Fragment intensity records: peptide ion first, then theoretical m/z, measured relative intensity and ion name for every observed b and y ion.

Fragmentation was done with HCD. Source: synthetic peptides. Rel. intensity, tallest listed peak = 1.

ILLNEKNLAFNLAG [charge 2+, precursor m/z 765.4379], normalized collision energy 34
147.076/0.11 (y2)
227.175/1.00 (b2)
260.160/0.08 (y3)
340.259/0.10 (b3)
374.203/0.04 (y4)
413.245/0.04 (b7 2+)
454.302/0.06 (b4)
469.787/0.03 (b8 2+)
505.306/0.03 (b9 2+)
578.840/0.05 (b10 2+)
583.345/0.12 (b5)
635.861/0.08 (b11 2+)
692.403/0.10 (b12 2+)
711.440/0.06 (b6)
825.483/0.15 (b7)
938.567/0.16 (b8)
947.531/0.02 (y9)
1009.604/0.32 (b9)
1156.672/0.17 (b10)
1270.715/0.14 (b11)

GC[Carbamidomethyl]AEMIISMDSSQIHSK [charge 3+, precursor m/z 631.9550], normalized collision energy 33
147.113/0.12 (y1)
218.059/0.78 (b2)
234.145/0.22 (y2)
289.096/0.24 (b3)
350.193/0.02 (y6 2+)
371.204/0.49 (y3)
393.709/0.05 (y7 2+)
418.139/0.11 (b4)
451.222/0.05 (y8 2+)
484.288/0.16 (y4)
516.743/0.11 (y9 2+)
549.180/0.10 (b5)
560.259/0.23 (y10 2+)
612.346/0.07 (y5)
616.801/0.23 (y11 2+)
662.264/0.09 (b6)
673.343/0.08 (y12 2+)
699.378/0.16 (y6)
738.863/0.10 (y13 2+)
786.410/0.32 (y7)
803.384/0.04 (y14 2+)
838.903/0.06 (y15 2+)
901.437/0.55 (y8)
1032.478/0.30 (y9)
1119.510/1.00 (y10)
1232.594/0.40 (y11)
1345.678/0.06 (y12)
1476.719/0.02 (y13)

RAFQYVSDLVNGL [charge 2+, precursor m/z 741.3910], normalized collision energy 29
132.102/0.06 (y1)
189.123/0.18 (y2)
228.146/0.02 (b2)
303.166/0.38 (y3)
375.214/0.04 (b3)
383.206/0.30 (b6 2+)
402.235/0.04 (y4)
426.722/0.04 (b7 2+)
484.235/0.17 (b8 2+)
503.272/0.16 (b4)
515.319/0.02 (y5)
540.777/0.15 (b9 2+)
590.311/0.05 (b10 2+)
647.333/0.02 (b11 2+)
666.336/0.26 (b5)
675.844/0.30 (b12 2+)
717.378/0.02 (y7)
765.404/0.43 (b6)
852.436/0.12 (b7)
967.463/1.00 (b8)
1080.547/0.87 (b9)
1179.616/0.84 (b10)
1293.659/0.09 (b11)
1350.680/0.05 (b12)

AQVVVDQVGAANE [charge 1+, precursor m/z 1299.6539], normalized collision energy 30
200.103/0.13 (b2)
262.103/0.05 (y2)
299.171/1.00 (b3)
398.240/0.83 (b4)
461.199/0.05 (y5)
497.308/0.37 (b5)
560.267/0.10 (y6)
612.335/0.28 (b6)
688.326/0.04 (y7)
740.394/0.59 (b7)
839.462/0.28 (b8)
896.484/0.09 (b9)
967.521/0.08 (b10)

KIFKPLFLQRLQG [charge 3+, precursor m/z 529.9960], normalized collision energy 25
389.255/0.17 (b3)
437.781/0.17 (b7 2+)
473.283/0.17 (y4)
494.323/0.17 (b8 2+)
536.319/0.33 (y9 2+)
600.367/0.17 (y10 2+)
601.342/0.83 (y5)
673.901/1.00 (y11 2+)
714.426/0.50 (y6)
730.443/1.00 (y12 2+)
861.494/0.33 (y7)
1071.631/0.33 (y9)

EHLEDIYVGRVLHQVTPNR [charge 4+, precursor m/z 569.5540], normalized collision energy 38
175.119/0.66 (y1)
193.611/0.13 (y3 2+)
244.135/0.08 (y4 2+)
267.109/0.99 (b2)
289.162/0.08 (y2)
380.193/0.39 (b3)
386.215/0.87 (y3)
426.228/0.14 (y7 2+)
487.262/1.00 (y4)
521.276/0.13 (b13 3+)
586.331/0.97 (y5)
610.355/0.07 (y10 2+)
624.262/0.24 (b5)
638.865/0.54 (y11 2+)
656.338/0.18 (b11 2+)
670.369/0.08 (y17 3+)
688.399/0.94 (y12 2+)
712.880/0.13 (b12 2+)
714.389/0.49 (y6)
737.346/0.15 (b6)
769.931/0.86 (y13 2+)
826.473/0.28 (y14 2+)
845.439/0.07 (b14 2+)
851.448/0.15 (y7)
883.987/0.32 (y15 2+)
948.508/0.21 (y16 2+)
1424.753/0.11 (b12)

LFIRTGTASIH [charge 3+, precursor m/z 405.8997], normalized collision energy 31
156.077/1.00 (y1)
261.160/0.05 (b2)
269.161/0.07 (y2)
356.193/0.04 (y3)
421.728/0.05 (y8 2+)
427.230/0.02 (y4)
478.270/0.41 (y9 2+)
551.804/0.42 (y10 2+)
686.347/0.03 (y7)
860.499/0.03 (b8)
947.531/0.16 (b9)

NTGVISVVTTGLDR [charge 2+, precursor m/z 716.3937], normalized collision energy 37
175.119/0.32 (y1)
216.098/1.00 (b2)
273.119/0.57 (b3)
290.146/0.03 (y2)
372.188/0.22 (b4)
403.230/0.02 (y3)
460.251/0.08 (y4)
485.272/0.02 (b5)
561.299/0.09 (y5)
662.347/0.21 (y6)
761.415/0.36 (y7)
860.484/0.18 (y8)
947.516/0.65 (y9)
1060.600/0.60 (y10)
1159.668/0.06 (y11)
1216.690/0.15 (y12)

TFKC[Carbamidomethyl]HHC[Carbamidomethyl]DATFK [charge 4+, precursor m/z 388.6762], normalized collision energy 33
147.113/1.00 (y1)
249.123/0.19 (b2)
294.181/0.70 (y2)
362.813/0.15 (b8 3+)
395.229/0.35 (y3)
439.695/0.13 (y7 2+)
466.266/0.18 (y4)
484.217/0.12 (y11 3+)
508.224/0.06 (y8 2+)
543.716/0.26 (b8 2+)
579.234/0.23 (b9 2+)
581.293/0.13 (y5)
588.240/0.21 (y9 2+)
652.287/0.13 (y10 2+)
674.308/0.11 (b5)
741.324/0.11 (y6)
878.383/0.14 (y7)